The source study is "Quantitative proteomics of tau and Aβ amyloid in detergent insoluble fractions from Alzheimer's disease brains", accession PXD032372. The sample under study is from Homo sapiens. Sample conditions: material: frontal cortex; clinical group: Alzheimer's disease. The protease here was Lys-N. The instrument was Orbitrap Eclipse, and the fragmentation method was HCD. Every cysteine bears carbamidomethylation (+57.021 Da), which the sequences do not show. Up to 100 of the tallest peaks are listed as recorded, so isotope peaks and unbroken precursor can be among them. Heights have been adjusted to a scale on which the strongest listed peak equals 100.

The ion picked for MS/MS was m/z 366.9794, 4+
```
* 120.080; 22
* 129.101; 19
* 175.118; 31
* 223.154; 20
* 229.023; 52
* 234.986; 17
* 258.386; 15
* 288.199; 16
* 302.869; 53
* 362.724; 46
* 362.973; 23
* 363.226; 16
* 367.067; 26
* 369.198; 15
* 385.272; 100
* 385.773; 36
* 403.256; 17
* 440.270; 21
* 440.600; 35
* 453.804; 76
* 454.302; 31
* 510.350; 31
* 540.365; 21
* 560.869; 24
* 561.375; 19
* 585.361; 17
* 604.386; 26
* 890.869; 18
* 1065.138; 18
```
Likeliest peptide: KESTLHLVLRLR
Confidence: confident, 99%
Molecular formula: C65H117N21O17; Theoretical neutral mass: 1463.8936 Da; Error: -3.5 ppm; Explained intensity: 66%; Backbone bonds with an ion: 7 of 11; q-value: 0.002; Order not shown by the fragments: K1-E2, L7-R10
Annotated peaks:
mz,ion
175.118,y1
288.199,y2
302.869,y7^3
362.724,precursor-NH3^4
362.973,precursor-NH3^4 iso1
363.226,precursor-NH3^4 iso2
385.272,y6^2
385.773,y6^2 iso1
403.256,y10^3
453.804,y7^2
454.302,y7^2 iso1
510.350,y8^2
540.365,y4-NH3
560.869,y9^2
561.375,y9^2 iso1
604.386,y10^2